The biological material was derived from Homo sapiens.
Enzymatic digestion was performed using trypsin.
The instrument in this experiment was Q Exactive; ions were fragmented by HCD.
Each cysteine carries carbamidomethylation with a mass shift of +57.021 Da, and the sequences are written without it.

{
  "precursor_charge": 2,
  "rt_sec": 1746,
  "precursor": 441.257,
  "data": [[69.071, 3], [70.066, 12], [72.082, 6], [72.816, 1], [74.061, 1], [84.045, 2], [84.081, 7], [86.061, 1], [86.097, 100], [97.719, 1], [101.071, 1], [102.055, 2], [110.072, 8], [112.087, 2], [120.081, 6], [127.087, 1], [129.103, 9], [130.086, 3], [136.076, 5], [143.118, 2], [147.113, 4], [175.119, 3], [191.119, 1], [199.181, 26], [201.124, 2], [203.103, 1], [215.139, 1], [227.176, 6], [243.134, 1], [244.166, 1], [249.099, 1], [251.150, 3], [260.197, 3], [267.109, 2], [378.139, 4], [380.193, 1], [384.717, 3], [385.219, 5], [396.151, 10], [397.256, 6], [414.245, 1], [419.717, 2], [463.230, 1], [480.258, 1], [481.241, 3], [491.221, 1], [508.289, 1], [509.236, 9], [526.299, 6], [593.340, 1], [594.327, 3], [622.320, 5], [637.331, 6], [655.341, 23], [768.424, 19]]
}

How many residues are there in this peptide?
It contains 7 residues.

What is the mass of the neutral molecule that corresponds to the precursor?
Mass (neutral) 880.499 Da, computed as (m/z − 1.00728) × 2.

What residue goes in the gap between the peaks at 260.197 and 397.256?
The gap equals 137.059 and corresponds to histidine (H), which has a residue mass of 137.059.

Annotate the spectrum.
y1+ (147.113), y2+ (260.197), y3+ (397.256), y4+ (526.299), y5+ (655.341), y6+ (768.424), y6++ (384.717), b2+ (227.176), b5+ (622.320), y1-H2O+ (129.103), y1-NH3+ (130.086), y4-H2O+ (508.289), y5-H2O+ (637.331), a2+ (199.181), a5+ (594.327), internal-LE-CO (215.139), internal-LE (243.134), internal-EH-H2O (249.099), internal-HL (251.150), internal-EH (267.109), internal-EEH-H2O (378.139), internal-EHL (380.193), internal-EEH (396.151), internal-LEEH (509.236), imm E-H2O (84.045), imm K-NH3 (84.081), imm L/I (86.097), imm E (102.055), imm H (110.072)

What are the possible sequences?
ILEEHLK (high)